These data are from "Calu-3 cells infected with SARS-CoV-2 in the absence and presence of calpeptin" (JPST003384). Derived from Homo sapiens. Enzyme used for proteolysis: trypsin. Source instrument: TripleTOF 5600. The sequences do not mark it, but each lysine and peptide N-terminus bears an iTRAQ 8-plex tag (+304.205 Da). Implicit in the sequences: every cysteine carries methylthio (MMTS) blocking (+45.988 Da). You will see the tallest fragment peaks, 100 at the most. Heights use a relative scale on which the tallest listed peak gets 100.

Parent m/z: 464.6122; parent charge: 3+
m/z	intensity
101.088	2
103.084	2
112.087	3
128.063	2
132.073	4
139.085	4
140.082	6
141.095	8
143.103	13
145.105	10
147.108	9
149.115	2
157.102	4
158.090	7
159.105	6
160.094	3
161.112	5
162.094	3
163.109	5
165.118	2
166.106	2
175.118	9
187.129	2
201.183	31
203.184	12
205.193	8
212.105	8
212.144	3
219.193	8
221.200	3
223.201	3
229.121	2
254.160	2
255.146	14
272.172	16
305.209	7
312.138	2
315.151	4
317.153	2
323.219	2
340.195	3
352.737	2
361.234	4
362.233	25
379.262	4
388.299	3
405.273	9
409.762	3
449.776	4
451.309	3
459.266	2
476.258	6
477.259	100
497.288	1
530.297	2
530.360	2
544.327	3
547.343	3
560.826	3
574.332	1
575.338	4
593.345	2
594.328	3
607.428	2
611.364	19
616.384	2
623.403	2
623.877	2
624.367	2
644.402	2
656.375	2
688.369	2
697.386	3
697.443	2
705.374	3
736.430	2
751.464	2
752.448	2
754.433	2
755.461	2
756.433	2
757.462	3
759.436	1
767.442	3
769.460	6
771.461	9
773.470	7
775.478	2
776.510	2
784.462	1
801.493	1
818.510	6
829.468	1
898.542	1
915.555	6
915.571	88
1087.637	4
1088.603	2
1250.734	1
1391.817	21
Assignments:
mz,ion
112.087,R-NH3 immonium
158.090,y1-NH3
175.118,y1
254.160,y2-H2O
255.146,y2-NH3
272.172,y2
305.209,whole tag
352.737,y3²⁺
362.233,b1
409.762,y4²⁺
449.776,y5-NH3²⁺
477.259,b2
530.360,int(KP)
560.826,b5²⁺
644.402,int(PNK)
688.369,b4
801.493,y4-NH3
818.510,y4
898.542,y5-NH3
915.571,y5
1391.817,parent
First choice: GDPNKPR (confident, 99%)
Mods: only the fixed ones; Calculated mass: 1390.8142 Da; Explained intensity: 49%; Backbone bonds with an ion: 6 of 6; Taxon: Homo sapiens